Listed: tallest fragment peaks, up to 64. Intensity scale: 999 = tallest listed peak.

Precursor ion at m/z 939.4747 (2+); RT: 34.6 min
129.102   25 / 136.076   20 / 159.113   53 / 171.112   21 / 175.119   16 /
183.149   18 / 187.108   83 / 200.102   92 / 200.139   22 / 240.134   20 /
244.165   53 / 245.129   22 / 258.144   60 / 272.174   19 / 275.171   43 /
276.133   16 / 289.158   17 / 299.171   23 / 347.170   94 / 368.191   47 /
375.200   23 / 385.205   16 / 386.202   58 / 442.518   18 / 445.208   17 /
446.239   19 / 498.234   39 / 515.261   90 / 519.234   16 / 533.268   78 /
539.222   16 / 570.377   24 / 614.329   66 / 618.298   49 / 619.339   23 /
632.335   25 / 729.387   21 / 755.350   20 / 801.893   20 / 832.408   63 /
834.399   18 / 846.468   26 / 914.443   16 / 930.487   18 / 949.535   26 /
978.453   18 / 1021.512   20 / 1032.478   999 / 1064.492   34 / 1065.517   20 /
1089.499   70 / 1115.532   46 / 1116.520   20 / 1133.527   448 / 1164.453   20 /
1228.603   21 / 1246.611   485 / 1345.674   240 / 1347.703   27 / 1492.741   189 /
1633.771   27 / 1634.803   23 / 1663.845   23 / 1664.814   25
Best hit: SVAQFVLTPSTEVC(cam)SPR
Assignment confidence: 99%
Theoretical neutral mass: 1876.9353 Da
Error: -0.2 ppm
Explained intensity: 79%
Backbone bonds with an ion: 11 of 16
Neutral mass: 1876.935 Da
Matched peaks: y(9) at 1032.478; y(11) at 1246.611; y(10) at 1133.527; y(12) at 1345.674; y(13) at 1492.741; AQF internal at 347.170; AQ internal at 200.102; b(5)-H2O at 515.261; b(2) at 187.108; b(5) at 533.268; b(6)-H2O at 614.329; b(3) at 258.144; b(4) at 386.202; a(2) at 159.113; y(5) at 618.298; b(4)-H2O at 368.191; b(8) at 846.468; b(6) at 632.335; VAQ internal at 299.171; QFV internal at 375.200; y(11)-H2O at 1228.603; VA internal at 171.112; y(14)-H2O 2+ at 801.893; b(3)-H2O at 240.134; y(2) at 272.174; VAQF internal at 446.239; y(1) at 175.119; QF internal at 276.133; y(4) at 519.234

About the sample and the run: Organism: Homo sapiens. Recorded for this sample: run type: fraction series; strain: Hep3B; material: cells; health: hepatocellular carcinoma; method: Q Exactive, data-dependent LC-MS/MS; fraction: fraction 11. Fragmentation was done with HCD.